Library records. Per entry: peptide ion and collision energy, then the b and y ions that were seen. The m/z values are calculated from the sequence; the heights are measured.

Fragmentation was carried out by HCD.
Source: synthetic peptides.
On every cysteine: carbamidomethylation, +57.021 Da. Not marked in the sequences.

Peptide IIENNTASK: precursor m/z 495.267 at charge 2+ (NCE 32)
[147.113, 26] (y1),[227.175, 35] (b2),[234.145, 6] (y2),[305.182, 5] (y3),
[356.218, 3] (b3),[406.230, 7] (y4),[438.725, 2] (y8^2),[520.273, 6] (y5),
[584.304, 3] (b5),[634.315, 32] (y6),[763.358, 100] (y7),[843.421, 1] (b8),
[876.442, 21] (y8)

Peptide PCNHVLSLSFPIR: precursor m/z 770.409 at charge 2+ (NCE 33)
[175.119, 18] (y1),[258.091, 19] (b2),[288.203, 2] (y2),[372.134, 17] (b3),
[385.256, 15] (y3),[509.193, 30] (b4),[532.324, 7] (y4),[584.846, 8] (y10^2),
[608.261, 23] (b5),[619.356, 14] (y5),[641.867, 3] (y11^2),[721.345, 10] (b6),
[721.882, 11] (y12^2),[732.440, 12] (y6),[808.377, 4] (b7),[819.472, 47] (y7),
[921.461, 2] (b8),[932.556, 100] (y8),[1008.493, 2] (b9),[1031.625, 57] (y9),
[1155.562, 2] (b10),[1168.684, 25] (y10),[1282.727, 23] (y11),[1442.757, 4] (y12)

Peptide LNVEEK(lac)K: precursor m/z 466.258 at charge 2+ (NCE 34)
[147.113, 85] (y1),[228.134, 99] (b2),[327.203, 4] (b3),[347.229, 100] (y2),
[352.695, 2] (y5^2),[476.271, 48] (y3),[605.314, 78] (y4),[704.383, 94] (y5),
[818.425, 75] (y6)